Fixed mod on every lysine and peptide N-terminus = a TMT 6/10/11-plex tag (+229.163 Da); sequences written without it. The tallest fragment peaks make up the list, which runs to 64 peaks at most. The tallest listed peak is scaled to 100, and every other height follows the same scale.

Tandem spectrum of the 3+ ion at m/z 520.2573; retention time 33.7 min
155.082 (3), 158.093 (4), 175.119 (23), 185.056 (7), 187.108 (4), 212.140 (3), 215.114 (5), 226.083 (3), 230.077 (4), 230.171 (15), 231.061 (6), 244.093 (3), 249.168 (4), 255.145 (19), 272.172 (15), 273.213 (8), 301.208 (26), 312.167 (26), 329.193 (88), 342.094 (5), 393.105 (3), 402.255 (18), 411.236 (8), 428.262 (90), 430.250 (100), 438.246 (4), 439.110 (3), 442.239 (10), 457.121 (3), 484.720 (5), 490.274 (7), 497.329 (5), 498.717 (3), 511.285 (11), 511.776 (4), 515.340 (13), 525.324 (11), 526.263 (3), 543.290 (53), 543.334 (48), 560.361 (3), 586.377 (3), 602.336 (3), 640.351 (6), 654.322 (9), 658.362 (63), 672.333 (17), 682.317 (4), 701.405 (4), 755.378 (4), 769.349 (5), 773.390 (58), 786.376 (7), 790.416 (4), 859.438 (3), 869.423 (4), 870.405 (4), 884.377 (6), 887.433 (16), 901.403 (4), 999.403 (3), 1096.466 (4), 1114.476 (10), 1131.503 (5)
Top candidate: AELDDNEDVGPR
How sure: secure, 99%
Modifications: only the fixed ones; Molecular formula: C61[13C]4H104N17[15N]O26; Calculated monoisotopic mass: 1557.7474 Da; Matched intensity: 88%; Bonds covered: 11 of 11; Measured neutral mass: 1557.750 Da; Order not shown by the fragments: none
Marked peaks:
- 155.082: internal-GP
- 158.093: y1-NH3
- 175.119: y1
- 226.083: internal-NE-H2O
- 230.077: internal-DN
- 230.171: whole tag
- 231.061: internal-DD
- 244.093: internal-NE
- 255.145: y2-NH3
- 272.172: y2
- 273.213: a1
- 301.208: b1
- 312.167: y3-NH3
- 329.193: y3
- 402.255: a2
- 411.236: y4-NH3
- 428.262: y4
- 430.250: b2
- 515.340: a3
- 525.324: b3-H2O
- 526.263: y5-NH3
- 543.290: y5
- 543.334: b3
- 640.351: b4-H2O
- 654.322: y6-H2O
- 658.362: b4
- 672.333: y6
- 755.378: b5-H2O
- 769.349: y7-NH3
- 773.390: b5
- 786.376: y7
- 859.438: a6
- 869.423: b6-H2O
- 870.405: b6-NH3
- 884.377: y8-NH3
- 887.433: b6
- 901.403: y8
- 999.403: y9-NH3
- 1114.476: b8-NH3
- 1131.503: b8

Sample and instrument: Sample: Drosophila melanogaster. Sample conditions: run type: fraction series; strain: w1118; material: thorax (skeletal muscle), male; mixed conditions: age 1 week and 8 weeks; fraction: 13. Proteins were cut into peptides with trypsin. Fragment spectra were generated by HCD and measured on Orbitrap Fusion.